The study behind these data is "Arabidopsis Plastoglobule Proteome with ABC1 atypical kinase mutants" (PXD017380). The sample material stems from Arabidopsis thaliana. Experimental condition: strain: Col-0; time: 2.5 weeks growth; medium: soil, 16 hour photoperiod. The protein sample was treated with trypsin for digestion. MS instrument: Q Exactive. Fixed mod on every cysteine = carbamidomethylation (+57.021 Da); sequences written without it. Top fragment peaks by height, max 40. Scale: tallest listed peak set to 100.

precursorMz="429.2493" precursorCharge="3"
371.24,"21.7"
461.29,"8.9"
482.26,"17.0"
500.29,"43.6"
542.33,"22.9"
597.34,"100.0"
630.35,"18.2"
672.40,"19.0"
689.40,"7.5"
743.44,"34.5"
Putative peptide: TVKVNFPEVPR, very likely, 90%
Modifications: none | Elemental formula: C59H96N16O16 | Theoretical neutral mass: 1284.7190 Da | Mass error: +5.5 ppm | Matched intensity: 73% | Neutral mass: 1284.726 Da | Order not shown by the fragments: T1-N5, V9-R11
Fragment assignments: y5 597.34 | y4 500.29 | b5 542.33 | y3 371.24 | y4-H2O 482.26 | b6 689.40